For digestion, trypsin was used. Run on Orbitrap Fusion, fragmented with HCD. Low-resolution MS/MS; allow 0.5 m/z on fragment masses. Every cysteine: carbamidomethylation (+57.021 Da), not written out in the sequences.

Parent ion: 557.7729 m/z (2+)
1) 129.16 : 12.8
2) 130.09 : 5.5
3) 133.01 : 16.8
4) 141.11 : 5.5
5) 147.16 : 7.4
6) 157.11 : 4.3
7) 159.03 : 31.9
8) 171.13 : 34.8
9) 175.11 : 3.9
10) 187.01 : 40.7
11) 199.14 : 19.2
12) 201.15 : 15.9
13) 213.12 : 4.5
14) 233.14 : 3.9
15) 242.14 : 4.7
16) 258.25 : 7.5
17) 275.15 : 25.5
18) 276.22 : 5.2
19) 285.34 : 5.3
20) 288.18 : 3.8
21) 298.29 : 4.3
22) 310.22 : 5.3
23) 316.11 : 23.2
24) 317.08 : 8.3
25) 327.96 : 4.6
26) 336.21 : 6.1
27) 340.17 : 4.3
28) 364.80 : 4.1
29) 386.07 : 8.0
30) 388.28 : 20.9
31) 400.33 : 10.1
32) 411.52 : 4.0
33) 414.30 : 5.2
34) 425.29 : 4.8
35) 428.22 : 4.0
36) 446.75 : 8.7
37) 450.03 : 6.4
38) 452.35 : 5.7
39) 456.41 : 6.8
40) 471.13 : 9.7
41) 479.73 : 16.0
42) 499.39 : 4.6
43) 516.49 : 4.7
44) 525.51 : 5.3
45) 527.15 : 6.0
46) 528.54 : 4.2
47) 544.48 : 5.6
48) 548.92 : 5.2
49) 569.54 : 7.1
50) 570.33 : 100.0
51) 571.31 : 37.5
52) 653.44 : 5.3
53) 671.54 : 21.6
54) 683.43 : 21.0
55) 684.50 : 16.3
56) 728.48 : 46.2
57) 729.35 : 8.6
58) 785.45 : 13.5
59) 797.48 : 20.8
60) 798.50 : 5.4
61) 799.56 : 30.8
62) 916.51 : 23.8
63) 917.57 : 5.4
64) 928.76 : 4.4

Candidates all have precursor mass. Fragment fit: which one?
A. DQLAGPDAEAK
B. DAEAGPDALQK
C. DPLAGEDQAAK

DAEAGPDALQK, option B.

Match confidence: confident, 99%
Peak identities: y1-H2O = 129.16 | y1 = 147.16 | a2 = 159.03 | b2 = 187.01 | y2-NH3 = 258.25 | y2 = 275.15 | a3 = 288.18 | b3 = 316.11 | y3 = 388.28 | y8++ = 400.33 | y6-H2O = 653.44 | y6 = 671.54 | y7 = 728.48 | y7 isotope = 729.35 | y8 = 799.56